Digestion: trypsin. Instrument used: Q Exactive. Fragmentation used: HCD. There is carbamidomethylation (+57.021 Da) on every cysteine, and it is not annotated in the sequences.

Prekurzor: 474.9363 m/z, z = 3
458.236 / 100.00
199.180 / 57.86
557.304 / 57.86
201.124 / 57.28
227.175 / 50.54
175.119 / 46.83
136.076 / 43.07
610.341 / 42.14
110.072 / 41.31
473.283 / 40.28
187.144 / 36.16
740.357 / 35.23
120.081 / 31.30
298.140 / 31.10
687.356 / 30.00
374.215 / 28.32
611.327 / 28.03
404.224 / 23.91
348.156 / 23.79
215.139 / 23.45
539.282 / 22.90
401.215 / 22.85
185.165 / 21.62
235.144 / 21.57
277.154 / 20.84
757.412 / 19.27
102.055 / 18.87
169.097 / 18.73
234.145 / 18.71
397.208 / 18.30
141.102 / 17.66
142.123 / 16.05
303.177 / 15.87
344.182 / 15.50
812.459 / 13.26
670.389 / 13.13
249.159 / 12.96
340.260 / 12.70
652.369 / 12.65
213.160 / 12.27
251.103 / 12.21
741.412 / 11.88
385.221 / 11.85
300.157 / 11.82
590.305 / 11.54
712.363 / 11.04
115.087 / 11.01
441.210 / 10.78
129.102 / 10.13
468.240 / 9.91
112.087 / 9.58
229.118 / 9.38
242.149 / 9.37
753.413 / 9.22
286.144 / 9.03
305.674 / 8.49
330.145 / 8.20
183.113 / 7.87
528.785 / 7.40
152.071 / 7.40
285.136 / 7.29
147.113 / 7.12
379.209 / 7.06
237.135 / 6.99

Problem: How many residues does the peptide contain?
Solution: The peptide is 14 residues long.

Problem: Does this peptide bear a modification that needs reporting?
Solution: Modifications to report: none.

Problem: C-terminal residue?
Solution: Arginine, i.e. R.

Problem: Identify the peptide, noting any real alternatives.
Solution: ITPAEVAALVGPER
How sure: high

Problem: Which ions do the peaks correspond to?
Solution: 458.236 (y(4)) | 557.304 (y(5)) | 175.119 (y(1)) | 187.144 (a(2)) | 298.140 (int PAE) | 215.139 (b(2)) | 539.282 (int PAEVAA) | 401.215 (y(3)) | 102.055 (E immonium) | 397.208 (int PAEV) | 812.459 (y(8)) | 670.389 (y(6)) | 300.157 (int AEV) | 441.210 (y(4)-NH3) | 112.087 (R-NH3 immonium) | 242.149 (int VAA) | 753.413 (b(8))

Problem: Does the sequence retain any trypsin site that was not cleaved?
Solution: No site was missed.

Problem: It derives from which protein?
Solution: Profilin (PFN1, A0A674GL26), residues 43 to 56.

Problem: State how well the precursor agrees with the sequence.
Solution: A theoretical m/z of 474.9366 puts the error at -0.5 ppm.

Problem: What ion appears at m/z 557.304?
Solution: The signal at m/z 557.304 corresponds to y(5), namely the last 5 residues (VGPER), charge 1+.